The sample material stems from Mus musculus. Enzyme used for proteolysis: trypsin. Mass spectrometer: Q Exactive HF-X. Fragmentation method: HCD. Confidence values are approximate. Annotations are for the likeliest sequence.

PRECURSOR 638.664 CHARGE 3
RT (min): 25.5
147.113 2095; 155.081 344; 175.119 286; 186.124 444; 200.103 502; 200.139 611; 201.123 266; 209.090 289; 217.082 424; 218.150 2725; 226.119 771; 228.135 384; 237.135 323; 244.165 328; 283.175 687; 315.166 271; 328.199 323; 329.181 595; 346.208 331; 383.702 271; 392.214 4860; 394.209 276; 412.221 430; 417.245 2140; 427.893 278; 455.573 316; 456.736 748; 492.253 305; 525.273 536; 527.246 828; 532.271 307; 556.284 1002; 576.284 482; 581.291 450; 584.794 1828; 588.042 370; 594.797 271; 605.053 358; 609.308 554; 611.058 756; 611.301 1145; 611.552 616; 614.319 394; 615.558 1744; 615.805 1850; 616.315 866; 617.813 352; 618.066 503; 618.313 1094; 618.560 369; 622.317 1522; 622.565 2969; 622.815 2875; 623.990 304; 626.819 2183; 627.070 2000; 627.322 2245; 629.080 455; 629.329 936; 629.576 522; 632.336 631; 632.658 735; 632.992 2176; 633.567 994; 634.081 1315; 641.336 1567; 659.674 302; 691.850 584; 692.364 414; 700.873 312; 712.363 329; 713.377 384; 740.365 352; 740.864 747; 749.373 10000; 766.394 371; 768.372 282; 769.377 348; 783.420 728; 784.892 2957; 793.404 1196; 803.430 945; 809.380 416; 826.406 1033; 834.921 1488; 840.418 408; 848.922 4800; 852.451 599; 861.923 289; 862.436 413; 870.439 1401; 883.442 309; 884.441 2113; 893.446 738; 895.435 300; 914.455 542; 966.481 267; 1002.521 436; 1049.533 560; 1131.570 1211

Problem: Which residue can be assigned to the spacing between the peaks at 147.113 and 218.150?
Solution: The residue mass of alanine (A) is 71.037, which matches the gap of 71.037.

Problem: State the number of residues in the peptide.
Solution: Residues: 17.

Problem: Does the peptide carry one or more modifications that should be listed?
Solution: No, nothing to report.

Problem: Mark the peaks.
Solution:
147.11: y1
218.15: y2
346.21: y3
417.25: y4
532.27: y5
803.43: y8
1002.52: y10
1131.57: y11
783.42: b6
392.21: b6 2+
456.74: b7 2+
492.25: b8 2+
556.28: b9 2+
584.79: b10 2+
641.34: b11 2+
749.37: b13 2+
784.89: b14 2+
848.92: b15 2+
884.44: b16 2+
200.14: y2-H2O
201.12: y2-NH3
328.20: y3-H2O
329.18: y3-NH3
914.46: y9-NH3
870.44: y16-H2O 2+
766.39: b6-NH3
383.70: b6-NH3 2+
895.44: b7-NH3
966.48: b8-NH3
576.28: b10-NH3 2+
632.34: b11-H2O 2+
740.37: b13-H2O 2+
740.86: b13-NH3 2+
632.66: parent-H2O 3+
632.99: parent-NH3 3+
200.10: int(AQ)
217.08: int(TD)
228.14: int(QV)

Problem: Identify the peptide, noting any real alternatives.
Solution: RRQVQDEAQGLTDAQAK
Estimated confidence: high, 99%

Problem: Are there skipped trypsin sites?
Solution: Cleavage did not occur after R1 and R2; the total is 2.

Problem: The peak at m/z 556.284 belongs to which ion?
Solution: The m/z 556.284 peak is b9 2+, meaning the first 9 residues (RRQVQDEAQ), charge 2+.